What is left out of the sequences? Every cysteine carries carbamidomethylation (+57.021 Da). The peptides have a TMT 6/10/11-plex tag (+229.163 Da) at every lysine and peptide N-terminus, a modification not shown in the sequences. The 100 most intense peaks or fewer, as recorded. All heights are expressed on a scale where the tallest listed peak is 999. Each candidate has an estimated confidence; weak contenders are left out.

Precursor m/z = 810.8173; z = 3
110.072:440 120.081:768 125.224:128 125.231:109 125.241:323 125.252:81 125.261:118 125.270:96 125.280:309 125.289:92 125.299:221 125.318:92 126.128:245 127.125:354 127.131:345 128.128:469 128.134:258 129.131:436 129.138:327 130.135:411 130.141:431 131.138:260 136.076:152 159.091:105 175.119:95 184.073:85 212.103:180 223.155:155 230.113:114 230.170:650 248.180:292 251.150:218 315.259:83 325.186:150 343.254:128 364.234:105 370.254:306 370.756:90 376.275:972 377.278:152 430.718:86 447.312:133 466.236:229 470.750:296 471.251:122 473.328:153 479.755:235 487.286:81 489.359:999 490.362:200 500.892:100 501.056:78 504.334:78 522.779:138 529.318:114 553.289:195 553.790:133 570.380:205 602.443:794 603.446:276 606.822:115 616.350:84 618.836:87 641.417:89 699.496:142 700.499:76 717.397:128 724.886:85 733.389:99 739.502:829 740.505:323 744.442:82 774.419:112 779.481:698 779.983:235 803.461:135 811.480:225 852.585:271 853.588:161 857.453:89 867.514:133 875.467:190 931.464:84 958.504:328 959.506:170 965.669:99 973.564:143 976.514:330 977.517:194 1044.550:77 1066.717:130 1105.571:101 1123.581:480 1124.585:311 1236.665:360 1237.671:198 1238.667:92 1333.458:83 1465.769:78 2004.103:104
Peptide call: IGESTGTTFIQTLIHLLK (almost certain)
Mods: only the fixed ones; Formula: C106[13C]8H190N24[15N]2O31; Backbone bonds with an ion: 16 of 17; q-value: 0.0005; Source protein: Solute carrier family 36 member 1 (slc36a1, A0A8C5AST1); Taxon: Gadus morhua; Order not shown by the fragments: G2-E3
Labelled peaks: 110.072: immonium H, 120.081: immonium F, 126.128: reporter ion, 127.125: reporter ion, 127.131: reporter ion, 128.128: reporter ion, 128.134: reporter ion, 129.131: reporter ion, 129.138: reporter ion, 130.135: reporter ion, 130.141: reporter ion, 131.138: reporter ion, 212.103: QT-H2O internal, 223.155: IH-CO internal, 230.113: QT internal, 230.170: whole tag, 251.150: IH internal, 315.259: a1, 343.254: b1, 364.234: LIH internal, 370.254: y4(2+), 370.756: y4(2+) 13C, 376.275: y1, 377.278: y1 13C, 489.359: y2, 490.362: y2 13C, 529.318: b3, 602.443: y3, 603.446: y3 13C, 616.350: b4, 717.397: b5, 739.502: y4, 740.505: y4 13C, 774.419: b6, 852.585: y5, 853.588: y5 13C, 857.453: b7-H2O, 875.467: b7, 958.504: b8-H2O, 959.506: b8-H2O 13C, 965.669: y6, 976.514: b8, 977.517: b8 13C, 1066.717: y7, 1105.571: b9-H2O, 1123.581: b9, 1124.585: b9 13C, 1236.665: b10, 1237.671: b10 13C, 1238.667: b10 13C2, 1465.769: b12

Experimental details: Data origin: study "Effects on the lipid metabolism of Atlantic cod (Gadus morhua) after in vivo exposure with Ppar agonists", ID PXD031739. Taxonomy: Gadus morhua. Sample conditions: material: liver. Digestion was done with trypsin. Peptides were fragmented with HCD and the spectra were recorded on Q Exactive.